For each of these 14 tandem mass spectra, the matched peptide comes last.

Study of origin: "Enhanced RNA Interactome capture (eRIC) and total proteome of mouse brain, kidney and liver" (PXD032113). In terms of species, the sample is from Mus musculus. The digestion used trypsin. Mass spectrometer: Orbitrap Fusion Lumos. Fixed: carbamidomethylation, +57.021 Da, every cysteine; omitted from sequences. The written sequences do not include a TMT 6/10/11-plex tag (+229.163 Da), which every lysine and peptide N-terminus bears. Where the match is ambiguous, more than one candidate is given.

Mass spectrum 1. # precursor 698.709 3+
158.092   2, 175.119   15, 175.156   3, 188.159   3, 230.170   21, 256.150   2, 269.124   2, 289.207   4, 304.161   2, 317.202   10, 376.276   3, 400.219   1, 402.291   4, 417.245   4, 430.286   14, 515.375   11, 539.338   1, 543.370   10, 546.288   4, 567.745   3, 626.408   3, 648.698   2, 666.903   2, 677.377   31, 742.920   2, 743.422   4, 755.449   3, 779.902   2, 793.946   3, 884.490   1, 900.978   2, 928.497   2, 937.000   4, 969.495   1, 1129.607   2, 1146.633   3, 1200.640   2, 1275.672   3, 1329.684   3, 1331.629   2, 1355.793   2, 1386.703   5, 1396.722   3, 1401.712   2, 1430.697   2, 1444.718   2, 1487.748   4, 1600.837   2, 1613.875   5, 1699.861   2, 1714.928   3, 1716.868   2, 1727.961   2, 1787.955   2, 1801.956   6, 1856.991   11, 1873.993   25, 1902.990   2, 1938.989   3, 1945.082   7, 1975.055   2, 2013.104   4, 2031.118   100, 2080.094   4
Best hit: SLIM[Oxidation]EENKEEIER
Probability: 99%
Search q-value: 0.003
Species: Mus musculus
Precursor neutral mass: 2093.105 Da
Order not fixed by the main ion series: M4-E5, N7-E9
Marked peaks: y1 at 175.119, y2 at 304.161, y3 at 417.245, y4 at 546.288, y7 at 1146.633, y8 at 1275.672, b1 at 317.202, b2 at 430.286, b3 at 543.370, y1-NH3 at 158.092, y3-NH3 at 400.219, y7-NH3 at 1129.607, y9-H2O at 1386.703, y10-CH4SO at 1487.748, y11-CH4SO at 1600.837, b4-CH4SO at 626.408, b5-CH4SO at 755.449, b6-CH4SO at 884.490, b8-CH4SO at 1355.793, b10-CH4SO at 1613.875, b12-NH3 at 1902.990, a1 at 289.207, a2 at 402.291, a3 at 515.375, precursor-CH4SO^3 at 677.377, cleaved tag at 230.170

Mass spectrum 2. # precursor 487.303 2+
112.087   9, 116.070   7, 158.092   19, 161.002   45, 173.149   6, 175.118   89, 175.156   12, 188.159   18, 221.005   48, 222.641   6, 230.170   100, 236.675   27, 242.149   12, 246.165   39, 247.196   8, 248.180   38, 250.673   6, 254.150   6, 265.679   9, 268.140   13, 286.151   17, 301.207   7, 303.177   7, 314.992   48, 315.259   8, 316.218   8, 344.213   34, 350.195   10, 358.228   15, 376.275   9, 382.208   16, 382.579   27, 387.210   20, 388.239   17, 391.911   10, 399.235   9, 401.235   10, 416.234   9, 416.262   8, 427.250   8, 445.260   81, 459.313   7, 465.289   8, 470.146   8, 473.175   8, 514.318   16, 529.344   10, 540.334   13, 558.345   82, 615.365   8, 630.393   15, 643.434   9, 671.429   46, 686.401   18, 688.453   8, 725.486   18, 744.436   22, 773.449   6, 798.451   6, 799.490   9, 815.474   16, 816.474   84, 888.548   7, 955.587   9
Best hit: GASLLQR
Probability: 95%
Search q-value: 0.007
Species: Mus musculus
Precursor neutral mass: 972.591 Da
Order not fixed by the main ion series: none
Marked peaks: y1 at 175.118, y2 at 303.177, y3 at 416.262, y4 at 529.344, y6^2 at 344.213, b2 at 358.228, b3 at 445.260, b4 at 558.345, b5 at 671.429, b6 at 799.490, y1-NH3 at 158.092, y2-NH3 at 286.151, y3-NH3 at 399.235, b3-H2O at 427.250, b4-H2O at 540.334, a5 at 643.434, immonium R-NH3 at 112.087, cleaved tag at 230.170

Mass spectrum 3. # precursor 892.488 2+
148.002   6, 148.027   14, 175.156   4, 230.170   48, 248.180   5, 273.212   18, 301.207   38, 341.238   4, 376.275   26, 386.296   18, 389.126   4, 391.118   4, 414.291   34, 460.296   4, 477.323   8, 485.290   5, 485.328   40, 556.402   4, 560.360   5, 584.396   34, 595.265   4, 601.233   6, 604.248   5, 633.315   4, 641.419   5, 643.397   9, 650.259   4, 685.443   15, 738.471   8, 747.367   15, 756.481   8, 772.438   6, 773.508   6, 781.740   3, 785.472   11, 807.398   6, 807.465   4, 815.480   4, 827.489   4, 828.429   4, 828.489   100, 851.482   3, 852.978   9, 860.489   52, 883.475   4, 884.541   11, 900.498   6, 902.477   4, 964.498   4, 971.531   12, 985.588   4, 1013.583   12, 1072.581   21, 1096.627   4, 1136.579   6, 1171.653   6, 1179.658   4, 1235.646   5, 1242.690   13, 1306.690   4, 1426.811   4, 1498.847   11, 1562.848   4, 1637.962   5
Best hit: AIAVTAQEM[Oxidation]M[Oxidation]TK
Probability: 99%
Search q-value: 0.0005
Species: Mus musculus
Precursor neutral mass: 1782.961 Da
Order not fixed by the main ion series: none
Marked peaks: y1 at 376.275, y2 at 477.323, b1 at 301.207, b2 at 414.291, b3 at 485.328, b4 at 584.396, b5 at 685.443, b6 at 756.481, b7 at 884.541, b8 at 1013.583, y2-NH3 at 460.296, y3-CH4SO at 560.360, y6-CH4SO at 964.498, y8-CH4SO at 1136.579, y9-CH4SO at 1235.646, y10-CH4SO at 1306.690, b6-H2O at 738.471, a1 at 273.212, a2 at 386.296, a4 at 556.402, a8 at 985.588, precursor-CH4SO^2 at 860.489, precursor-H2O^2 at 883.475, cleaved tag at 230.170

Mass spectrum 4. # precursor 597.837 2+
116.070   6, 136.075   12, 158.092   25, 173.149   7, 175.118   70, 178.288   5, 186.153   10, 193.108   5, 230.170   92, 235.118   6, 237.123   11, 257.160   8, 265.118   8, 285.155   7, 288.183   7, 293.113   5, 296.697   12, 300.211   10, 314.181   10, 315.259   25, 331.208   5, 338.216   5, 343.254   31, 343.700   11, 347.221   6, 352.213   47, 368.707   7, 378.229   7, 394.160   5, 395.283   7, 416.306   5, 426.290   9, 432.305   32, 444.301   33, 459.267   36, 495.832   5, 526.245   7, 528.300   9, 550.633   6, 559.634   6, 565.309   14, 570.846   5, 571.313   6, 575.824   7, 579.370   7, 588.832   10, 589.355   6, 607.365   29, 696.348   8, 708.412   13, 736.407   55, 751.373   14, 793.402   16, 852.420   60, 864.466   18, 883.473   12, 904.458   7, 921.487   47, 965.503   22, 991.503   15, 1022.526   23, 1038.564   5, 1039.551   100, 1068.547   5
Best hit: ITYEQGVR
Probability: 99%
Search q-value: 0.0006
Species: Mus musculus
Precursor neutral mass: 1193.659 Da
Order not fixed by the main ion series: none
Marked peaks: y1 at 175.118, y3 at 331.208, y4 at 459.267, y6 at 751.373, y7 at 852.420, b1 at 343.254, b2 at 444.301, b3 at 607.365, b4 at 736.407, b5 at 864.466, b6 at 921.487, y1-NH3 at 158.092, y2-NH3 at 257.160, y3-NH3 at 314.181, b2-H2O at 426.290, b3-H2O at 589.355, b6-NH3 at 904.458, a1 at 315.259, a2 at 416.306, a3 at 579.370, a4 at 708.412, precursor-H2O^2 at 588.832, int TY-CO at 237.123, int TY at 265.118, int QGV at 285.155, int YE at 293.113, int TYE at 394.160, immonium Y at 136.075, cleaved tag at 230.170

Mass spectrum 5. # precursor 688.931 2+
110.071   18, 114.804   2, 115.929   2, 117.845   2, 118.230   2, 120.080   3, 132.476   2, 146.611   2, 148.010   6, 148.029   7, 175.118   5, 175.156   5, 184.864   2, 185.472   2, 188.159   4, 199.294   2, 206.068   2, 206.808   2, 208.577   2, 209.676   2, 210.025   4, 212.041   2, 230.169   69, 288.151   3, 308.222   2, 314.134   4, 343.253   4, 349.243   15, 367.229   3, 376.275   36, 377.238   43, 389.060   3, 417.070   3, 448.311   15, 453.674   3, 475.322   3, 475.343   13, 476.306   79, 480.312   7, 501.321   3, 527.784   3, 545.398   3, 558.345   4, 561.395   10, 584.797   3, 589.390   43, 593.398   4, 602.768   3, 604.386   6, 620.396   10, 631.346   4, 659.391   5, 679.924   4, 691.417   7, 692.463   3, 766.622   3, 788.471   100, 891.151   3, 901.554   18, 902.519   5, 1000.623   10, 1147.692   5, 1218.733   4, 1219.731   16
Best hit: FVIPSEVK
Probability: 99%
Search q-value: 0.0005
Species: Mus musculus
Precursor neutral mass: 1375.847 Da
Order not fixed by the main ion series: none
Marked peaks: y1 at 376.275, y2 at 475.343, y3 at 604.386, y4 at 691.417, y5 at 788.471, y6 at 901.554, y7 at 1000.623, b1 at 377.238, b2 at 476.306, b3 at 589.390, b6 at 902.519, a1 at 349.243, a2 at 448.311, a3 at 561.395, precursor-H2O^2 at 679.924, int PSE at 314.134, immonium F at 120.080, cleaved tag at 230.169

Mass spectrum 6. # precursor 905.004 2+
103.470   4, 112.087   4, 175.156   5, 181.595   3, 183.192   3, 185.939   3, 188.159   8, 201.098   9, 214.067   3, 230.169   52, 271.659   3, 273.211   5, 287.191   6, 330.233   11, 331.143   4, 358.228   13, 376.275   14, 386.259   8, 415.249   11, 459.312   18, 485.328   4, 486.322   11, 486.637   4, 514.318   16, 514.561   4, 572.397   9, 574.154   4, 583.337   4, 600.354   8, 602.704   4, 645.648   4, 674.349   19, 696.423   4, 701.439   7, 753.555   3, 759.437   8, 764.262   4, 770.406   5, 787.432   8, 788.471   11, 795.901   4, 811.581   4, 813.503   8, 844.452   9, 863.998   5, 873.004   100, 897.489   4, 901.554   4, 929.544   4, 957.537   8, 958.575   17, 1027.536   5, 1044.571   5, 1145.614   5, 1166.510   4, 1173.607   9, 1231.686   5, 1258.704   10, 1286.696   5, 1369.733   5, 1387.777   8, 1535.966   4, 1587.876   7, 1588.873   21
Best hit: QGVCIGLSEIM[Oxidation]K
Probability: 99%
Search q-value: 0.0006
Species: Mus musculus
Precursor neutral mass: 1807.993 Da
Order not fixed by the main ion series: none
Marked peaks: y1 at 376.275, b1 at 358.228, b2 at 415.249, b3 at 514.318, b4 at 674.349, b5 at 787.432, b6 at 844.452, b7 at 957.537, b8 at 1044.571, b9 at 1173.607, b10 at 1286.696, y2-CH4SO at 459.312, y3-CH4SO at 572.397, y4-CH4SO at 701.439, y5-CH4SO at 788.471, y6-CH4SO at 901.554, y7-CH4SO at 958.575, y9-CH4SO at 1231.686, y11-CH4SO at 1387.777, b5-NH3 at 770.406, b8-NH3 at 1027.536, b11-CH4SO at 1369.733, a1 at 330.233, a3 at 486.322, a5 at 759.437, a7 at 929.544, a9 at 1145.614, a10 at 1258.704, precursor-CH4SO^2 at 873.004, int CIG at 331.143, cleaved tag at 230.169

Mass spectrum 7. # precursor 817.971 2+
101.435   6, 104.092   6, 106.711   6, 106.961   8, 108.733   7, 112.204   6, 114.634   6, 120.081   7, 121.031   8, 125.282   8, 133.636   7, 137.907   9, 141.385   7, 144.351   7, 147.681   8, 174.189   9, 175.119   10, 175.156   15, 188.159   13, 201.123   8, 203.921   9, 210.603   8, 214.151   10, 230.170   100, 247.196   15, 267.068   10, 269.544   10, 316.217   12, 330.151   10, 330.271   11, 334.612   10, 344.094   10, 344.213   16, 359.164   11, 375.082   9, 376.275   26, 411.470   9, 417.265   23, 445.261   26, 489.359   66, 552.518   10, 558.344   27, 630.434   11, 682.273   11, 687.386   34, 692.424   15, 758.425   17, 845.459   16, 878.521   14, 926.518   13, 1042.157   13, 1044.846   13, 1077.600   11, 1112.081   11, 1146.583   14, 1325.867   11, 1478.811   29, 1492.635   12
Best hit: NTLEASVSDLK
Probability: 99%
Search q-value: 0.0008
Precursor neutral mass: 1633.927 Da
Order not fixed by the main ion series: V7-D9
Marked peaks: y1 at 376.275, y2 at 489.359, y8 at 1077.600, b1 at 344.213, b2 at 445.261, b3 at 558.344, b4 at 687.386, b5 at 758.425, b6 at 845.459, b9 at 1146.583, b7-H2O at 926.518, a1 at 316.217, a2 at 417.265, cleaved tag at 230.170

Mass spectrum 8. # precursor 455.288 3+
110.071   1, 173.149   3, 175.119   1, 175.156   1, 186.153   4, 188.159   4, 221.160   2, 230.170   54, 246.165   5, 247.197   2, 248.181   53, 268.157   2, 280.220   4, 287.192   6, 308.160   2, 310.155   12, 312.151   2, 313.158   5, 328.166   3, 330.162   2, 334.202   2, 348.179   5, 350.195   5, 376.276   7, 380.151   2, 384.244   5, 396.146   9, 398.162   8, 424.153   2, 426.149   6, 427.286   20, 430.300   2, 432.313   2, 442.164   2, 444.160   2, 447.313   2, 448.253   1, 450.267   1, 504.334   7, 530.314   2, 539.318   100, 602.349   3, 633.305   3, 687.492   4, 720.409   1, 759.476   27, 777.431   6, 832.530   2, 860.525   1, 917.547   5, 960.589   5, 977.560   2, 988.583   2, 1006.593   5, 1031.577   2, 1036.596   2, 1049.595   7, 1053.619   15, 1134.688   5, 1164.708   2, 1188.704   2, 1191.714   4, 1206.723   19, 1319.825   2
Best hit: KTGDGAK
Probability: 90%
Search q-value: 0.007
Species: Mus musculus
Precursor neutral mass: 1362.842 Da
Order not fixed by the main ion series: T2-D4
Marked peaks: y1 at 376.276, y2 at 447.313, y3 at 504.334, y6 at 777.431, b4 at 860.525, b5 at 917.547, b6 at 988.583, b5-H2O^2 at 450.267, a4 at 832.530, a6 at 960.589, cleaved tag at 230.170

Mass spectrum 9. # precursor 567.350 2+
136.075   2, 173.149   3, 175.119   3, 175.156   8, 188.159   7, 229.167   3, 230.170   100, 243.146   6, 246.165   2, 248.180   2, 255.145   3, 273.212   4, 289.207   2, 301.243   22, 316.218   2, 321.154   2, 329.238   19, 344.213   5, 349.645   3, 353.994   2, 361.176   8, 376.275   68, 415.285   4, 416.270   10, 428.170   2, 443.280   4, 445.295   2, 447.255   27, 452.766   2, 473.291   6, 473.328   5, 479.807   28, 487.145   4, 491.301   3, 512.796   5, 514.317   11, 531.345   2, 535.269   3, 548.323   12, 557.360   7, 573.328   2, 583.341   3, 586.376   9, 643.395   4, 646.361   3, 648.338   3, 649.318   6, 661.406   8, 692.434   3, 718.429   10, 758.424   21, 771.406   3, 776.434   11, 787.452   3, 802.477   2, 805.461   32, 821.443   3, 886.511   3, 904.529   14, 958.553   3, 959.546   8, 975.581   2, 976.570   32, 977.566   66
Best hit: VSGLGDK
Probability: 99%
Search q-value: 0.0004
Species: Mus musculus
Precursor neutral mass: 1132.685 Da
Order not fixed by the main ion series: none
Marked peaks: y1 at 376.275, y2 at 491.301, y3 at 548.323, y4 at 661.406, y5 at 718.429, y6 at 805.461, b1 at 329.238, b2 at 416.270, b3 at 473.291, b4 at 586.376, b5 at 643.395, b6 at 758.424, y6-H2O at 787.452, a1 at 301.243, a3 at 445.295, cleaved tag at 230.170

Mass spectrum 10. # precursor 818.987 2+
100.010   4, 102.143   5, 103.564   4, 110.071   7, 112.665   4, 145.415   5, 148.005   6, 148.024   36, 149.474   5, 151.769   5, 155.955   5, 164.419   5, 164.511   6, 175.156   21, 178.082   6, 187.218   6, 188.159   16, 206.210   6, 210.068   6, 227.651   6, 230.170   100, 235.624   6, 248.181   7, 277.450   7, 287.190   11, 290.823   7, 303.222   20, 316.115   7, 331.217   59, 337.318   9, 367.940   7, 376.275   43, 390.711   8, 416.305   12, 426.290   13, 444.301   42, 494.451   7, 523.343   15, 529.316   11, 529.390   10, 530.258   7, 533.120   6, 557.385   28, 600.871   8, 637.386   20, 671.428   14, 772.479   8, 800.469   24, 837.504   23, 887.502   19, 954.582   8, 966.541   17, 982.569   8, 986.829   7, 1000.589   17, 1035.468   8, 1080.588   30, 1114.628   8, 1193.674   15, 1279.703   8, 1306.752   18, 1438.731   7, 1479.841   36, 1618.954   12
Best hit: TIINESLNFK
Probability: 99%
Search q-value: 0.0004
Species: Mus musculus
Precursor neutral mass: 1635.959 Da
Order not fixed by the main ion series: none
Marked peaks: y1 at 376.275, y2 at 523.343, y3 at 637.386, y5 at 837.504, y6 at 966.541, y7 at 1080.588, y8 at 1193.674, y9 at 1306.752, b1 at 331.217, b2 at 444.301, b3 at 557.385, b4 at 671.428, b5 at 800.469, b6 at 887.502, b7 at 1000.589, b8 at 1114.628, b2-H2O at 426.290, b7-H2O at 982.569, a1 at 303.222, a2 at 416.305, a3 at 529.390, a5 at 772.479, cleaved tag at 230.170

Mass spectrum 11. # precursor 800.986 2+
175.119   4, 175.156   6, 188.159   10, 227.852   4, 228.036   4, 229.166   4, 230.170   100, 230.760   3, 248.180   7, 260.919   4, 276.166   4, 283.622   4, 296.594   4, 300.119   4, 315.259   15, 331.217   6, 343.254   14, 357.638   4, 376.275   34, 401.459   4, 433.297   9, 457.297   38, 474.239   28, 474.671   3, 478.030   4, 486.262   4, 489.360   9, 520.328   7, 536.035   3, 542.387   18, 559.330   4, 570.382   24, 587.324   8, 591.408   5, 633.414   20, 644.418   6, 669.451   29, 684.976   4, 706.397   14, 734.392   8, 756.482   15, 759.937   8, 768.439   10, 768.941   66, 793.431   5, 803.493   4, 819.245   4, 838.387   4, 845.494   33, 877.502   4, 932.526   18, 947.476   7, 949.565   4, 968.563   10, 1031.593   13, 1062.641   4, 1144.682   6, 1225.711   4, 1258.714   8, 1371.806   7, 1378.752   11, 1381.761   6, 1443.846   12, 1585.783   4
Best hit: LNIVSPDLSGK
Probability: 99%
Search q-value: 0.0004
Species: Mus musculus
Precursor neutral mass: 1599.957 Da
Order not fixed by the main ion series: P6-D7
Marked peaks: y1 at 376.275, y2 at 433.297, y3 at 520.328, y4 at 633.414, y6 at 845.494, y7 at 932.526, y8 at 1031.593, y9 at 1144.682, y10 at 1258.714, b1 at 343.254, b2 at 457.297, b3 at 570.382, b4 at 669.451, b5 at 756.482, b7 at 968.563, b10 at 1225.711, a1 at 315.259, a3 at 542.387, int SPD at 300.119, cleaved tag at 230.170

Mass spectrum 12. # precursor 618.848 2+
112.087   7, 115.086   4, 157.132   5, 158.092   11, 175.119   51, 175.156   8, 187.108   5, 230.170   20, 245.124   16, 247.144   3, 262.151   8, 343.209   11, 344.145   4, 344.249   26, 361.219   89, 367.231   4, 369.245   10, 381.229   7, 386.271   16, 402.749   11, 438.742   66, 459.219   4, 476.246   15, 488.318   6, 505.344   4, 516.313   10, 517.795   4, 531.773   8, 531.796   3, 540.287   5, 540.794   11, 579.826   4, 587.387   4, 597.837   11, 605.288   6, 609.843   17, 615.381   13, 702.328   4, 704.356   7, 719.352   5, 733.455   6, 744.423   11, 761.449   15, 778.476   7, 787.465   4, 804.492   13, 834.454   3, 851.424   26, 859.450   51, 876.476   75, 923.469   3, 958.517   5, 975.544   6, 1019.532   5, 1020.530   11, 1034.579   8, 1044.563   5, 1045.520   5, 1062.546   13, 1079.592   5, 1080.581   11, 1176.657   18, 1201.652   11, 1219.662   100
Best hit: RFVEDVSR
Probability: 99%
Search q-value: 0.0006
Species: Mus musculus
Precursor neutral mass: 1235.681 Da
Order not fixed by the main ion series: none
Marked peaks: y1 at 175.119, y2 at 262.151, y3 at 361.219, y4 at 476.246, y5 at 605.288, y6 at 704.356, y7 at 851.424, b1 at 386.271, b4 at 761.449, b4^2 at 381.229, b5 at 876.476, b5^2 at 438.742, b6 at 975.544, b7^2 at 531.796, y1-NH3 at 158.092, y2-NH3 at 245.124, y3-H2O at 343.209, y4-NH3 at 459.219, b2-NH3 at 516.313, b3-NH3 at 615.381, b4-NH3 at 744.423, b5-NH3 at 859.450, b6-NH3 at 958.517, b7-H2O at 1044.563, a2 at 505.344, a4 at 733.455, precursor-H2O^2 at 609.843, int VS at 187.108, int FV at 247.144, int VED at 344.145, immonium R-NH3 at 112.087, cleaved tag at 230.170

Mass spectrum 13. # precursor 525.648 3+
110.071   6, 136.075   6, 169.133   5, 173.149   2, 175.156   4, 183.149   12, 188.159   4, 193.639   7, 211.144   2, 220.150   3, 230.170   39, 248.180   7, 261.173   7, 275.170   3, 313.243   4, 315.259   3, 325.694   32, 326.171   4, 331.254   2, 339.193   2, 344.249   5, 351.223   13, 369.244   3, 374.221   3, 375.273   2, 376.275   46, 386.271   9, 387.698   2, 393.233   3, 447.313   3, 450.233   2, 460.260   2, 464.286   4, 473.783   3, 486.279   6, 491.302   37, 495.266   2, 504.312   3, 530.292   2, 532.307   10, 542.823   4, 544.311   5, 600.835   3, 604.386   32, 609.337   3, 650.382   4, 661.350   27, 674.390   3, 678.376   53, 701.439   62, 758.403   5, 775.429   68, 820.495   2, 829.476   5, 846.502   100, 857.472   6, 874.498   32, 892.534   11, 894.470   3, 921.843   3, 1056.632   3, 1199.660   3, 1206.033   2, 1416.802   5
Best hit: RYEPVPLDK
Probability: 99%
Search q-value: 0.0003
Species: Mus musculus
Precursor neutral mass: 1573.922 Da
Order not fixed by the main ion series: none
Marked peaks: y1 at 376.275, y2 at 491.302, y3 at 604.386, y4 at 701.439, y4^2 at 351.223, b1 at 386.271, b1^2 at 193.639, b2^2 at 275.170, b3 at 678.376, b4 at 775.429, b5 at 874.498, b6^2 at 486.279, b7^2 at 542.823, b8 at 1199.660, b2-NH3 at 532.307, b3-NH3 at 661.350, b4-NH3 at 758.403, b5-NH3 at 857.472, a3 at 650.382, a5 at 846.502, int PL-CO at 183.149, int PL at 211.144, int EPV at 326.171, immonium Y at 136.075, cleaved tag at 230.170

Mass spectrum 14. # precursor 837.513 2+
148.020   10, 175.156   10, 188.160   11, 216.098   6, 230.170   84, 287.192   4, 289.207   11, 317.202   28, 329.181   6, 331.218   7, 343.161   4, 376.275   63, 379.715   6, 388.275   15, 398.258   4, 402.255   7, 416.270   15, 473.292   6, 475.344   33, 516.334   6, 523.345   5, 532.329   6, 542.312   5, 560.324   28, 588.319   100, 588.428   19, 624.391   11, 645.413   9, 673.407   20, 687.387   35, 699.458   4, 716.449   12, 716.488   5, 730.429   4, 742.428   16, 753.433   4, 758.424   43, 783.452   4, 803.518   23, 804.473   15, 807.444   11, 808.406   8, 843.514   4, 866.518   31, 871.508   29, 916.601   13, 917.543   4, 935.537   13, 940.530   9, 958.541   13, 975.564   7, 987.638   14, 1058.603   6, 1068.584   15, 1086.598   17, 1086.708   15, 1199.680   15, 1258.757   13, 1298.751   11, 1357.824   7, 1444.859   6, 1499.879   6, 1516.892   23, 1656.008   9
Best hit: SVGDVALSQIVK
Probability: 99%
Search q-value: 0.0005
Species: Mus musculus
Precursor neutral mass: 1673.011 Da
Order not fixed by the main ion series: none
Marked peaks: y1 at 376.275, y2 at 475.344, y3 at 588.428, y4 at 716.488, y5 at 803.518, y6 at 916.601, y7 at 987.638, y8 at 1086.708, y10 at 1258.757, y11 at 1357.824, b1 at 317.202, b2 at 416.270, b3 at 473.292, b4 at 588.319, b5 at 687.387, b6 at 758.424, b7 at 871.508, b8 at 958.541, b9 at 1086.598, b10 at 1199.680, b11 at 1298.751, y4-NH3 at 699.458, b2-H2O at 398.258, b8-H2O at 940.530, b9-H2O at 1068.584, a1 at 289.207, a2 at 388.275, a4 at 560.324, a6 at 730.429, a7 at 843.514, a9 at 1058.603, int SQ at 216.098, int LSQ at 329.181, int GDVA at 343.161, cleaved tag at 230.170